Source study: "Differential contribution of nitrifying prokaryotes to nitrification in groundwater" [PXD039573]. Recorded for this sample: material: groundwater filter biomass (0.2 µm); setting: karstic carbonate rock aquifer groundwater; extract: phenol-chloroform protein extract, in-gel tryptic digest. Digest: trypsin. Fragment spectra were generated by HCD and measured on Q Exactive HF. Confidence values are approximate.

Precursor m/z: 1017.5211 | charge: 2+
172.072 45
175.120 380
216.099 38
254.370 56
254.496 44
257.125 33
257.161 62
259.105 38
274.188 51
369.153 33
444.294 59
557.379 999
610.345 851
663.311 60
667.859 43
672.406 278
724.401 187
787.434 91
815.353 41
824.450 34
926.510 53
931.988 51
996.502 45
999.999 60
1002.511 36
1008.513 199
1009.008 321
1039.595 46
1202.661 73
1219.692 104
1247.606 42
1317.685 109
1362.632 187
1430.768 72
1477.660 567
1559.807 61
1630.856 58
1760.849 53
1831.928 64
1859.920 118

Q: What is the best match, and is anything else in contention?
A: GNSQAELDYLRDDLGLVR, probability 0.99

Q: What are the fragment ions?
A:
y1: 175.12
y2: 274.19
y4: 444.29
y5: 557.38
y6: 672.41
y7: 787.43
y10: 1219.69
y10++: 610.35
y11++: 667.86
y12++: 724.40
y16++: 931.99
b2: 172.07
b3: 259.11
b8: 815.35
b11: 1247.61
b12: 1362.63
b13: 1477.66
b16: 1760.85
b17: 1859.92
y2-NH3: 257.16
y8-NH3: 926.51
y9-NH3: 1039.60
y10-NH3: 1202.66
y11-NH3: 1317.69
y12-NH3: 1430.77
y13-NH3: 1559.81
y14-NH3: 1630.86
b4-H2O: 369.15
a17: 1831.93
p-H2O++: 1008.51
p-NH3++: 1009.01
int SQ: 216.10